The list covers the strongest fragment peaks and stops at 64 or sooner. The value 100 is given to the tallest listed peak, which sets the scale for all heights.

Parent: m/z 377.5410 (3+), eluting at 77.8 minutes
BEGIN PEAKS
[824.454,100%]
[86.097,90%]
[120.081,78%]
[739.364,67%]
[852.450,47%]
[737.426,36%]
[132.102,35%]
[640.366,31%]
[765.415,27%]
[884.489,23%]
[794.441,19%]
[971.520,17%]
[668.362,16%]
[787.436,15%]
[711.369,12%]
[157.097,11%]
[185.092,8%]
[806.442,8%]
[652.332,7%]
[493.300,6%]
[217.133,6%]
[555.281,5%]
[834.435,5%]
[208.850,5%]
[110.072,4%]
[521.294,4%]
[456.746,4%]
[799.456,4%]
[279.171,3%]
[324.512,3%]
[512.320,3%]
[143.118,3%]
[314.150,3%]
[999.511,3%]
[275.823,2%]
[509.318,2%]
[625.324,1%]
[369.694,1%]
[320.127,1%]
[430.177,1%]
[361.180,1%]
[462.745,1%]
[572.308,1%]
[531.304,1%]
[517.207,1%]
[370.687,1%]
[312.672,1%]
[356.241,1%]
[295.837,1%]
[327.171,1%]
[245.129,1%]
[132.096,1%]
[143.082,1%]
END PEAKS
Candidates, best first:
- SPFHRNLFL (prob. 99%)
Modifications: none
Calculated mass: 1129.6033 Da
Precursor mass error: -1.8 ppm
Matched intensity: 74%
From protein: Cytoplasmic dynein 2 intermediate chain 2 (DYNC2I2, Q96EX3)
Organism: Homo sapiens
Measured neutral mass: 1129.601 Da
Residues whose order the peaks leave open: S1-P2, H4-R5
Interpreted peaks:
mz,ion
86.097,Imm-L/I
110.072,Imm-H
120.081,Imm-F
132.102,y1
157.097,a2
185.092,b2
217.133,internal PF-CO
245.129,internal PF
279.171,y2
314.150,b3-H2O
361.180,b6-H2O++
521.294,internal HRNL
531.304,internal RNLF
555.281,internal FHRN
625.324,b5
652.332,internal PFHRN
711.369,a6
739.364,b6
765.415,internal PFHRNL
799.456,y6
824.454,a7
834.435,b7-H2O
852.450,b7
971.520,a8
999.511,b8

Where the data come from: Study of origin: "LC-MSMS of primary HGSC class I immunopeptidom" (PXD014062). In terms of species, the sample is from Homo sapiens. The experiment did not involve protease digestion of the sample. MS/MS acquired on Q Exactive HF.